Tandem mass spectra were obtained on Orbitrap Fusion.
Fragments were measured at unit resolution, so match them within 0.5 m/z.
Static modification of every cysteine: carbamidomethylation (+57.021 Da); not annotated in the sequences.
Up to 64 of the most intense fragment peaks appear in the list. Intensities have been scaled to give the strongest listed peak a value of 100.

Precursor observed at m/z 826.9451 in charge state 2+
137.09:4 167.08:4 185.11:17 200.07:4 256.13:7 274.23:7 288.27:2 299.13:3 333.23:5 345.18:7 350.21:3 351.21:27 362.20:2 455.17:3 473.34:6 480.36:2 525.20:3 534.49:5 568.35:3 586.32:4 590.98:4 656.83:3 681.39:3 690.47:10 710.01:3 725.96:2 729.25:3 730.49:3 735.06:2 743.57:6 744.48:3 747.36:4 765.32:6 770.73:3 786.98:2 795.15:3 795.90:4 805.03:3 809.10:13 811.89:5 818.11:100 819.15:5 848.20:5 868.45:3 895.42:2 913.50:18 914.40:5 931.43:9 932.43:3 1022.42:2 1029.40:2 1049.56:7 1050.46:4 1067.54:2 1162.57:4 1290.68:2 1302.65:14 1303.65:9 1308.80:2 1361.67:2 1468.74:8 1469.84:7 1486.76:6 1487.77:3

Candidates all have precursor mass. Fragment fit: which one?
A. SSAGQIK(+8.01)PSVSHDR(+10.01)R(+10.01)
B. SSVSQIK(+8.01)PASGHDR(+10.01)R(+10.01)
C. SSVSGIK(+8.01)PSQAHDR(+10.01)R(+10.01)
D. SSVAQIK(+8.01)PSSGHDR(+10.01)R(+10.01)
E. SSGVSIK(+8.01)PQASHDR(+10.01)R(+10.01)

D

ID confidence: 0.99
Annotation:
167.08  y1-H2O+
185.11  y1+
256.13  b3-H2O+
274.23  b3+
333.23  y2-H2O+
345.18  b4+
351.21  y2+
455.17  b5-H2O+
473.34  b5+
568.35  b6-H2O+
590.98  y10++
690.47  y12++
747.36  y6+
818.11  precursor-H2O++
913.50  y8-H2O+
931.43  y8+
932.43  y8+ M+1
1049.56  y9-H2O+
1067.54  y9+
1162.57  y10-H2O+
1290.68  y11-H2O+
1302.65  b13+
1303.65  b13+ M+1
1308.80  y11+
1361.67  y12-H2O+
1468.74  b14+
1469.84  b14+ M+1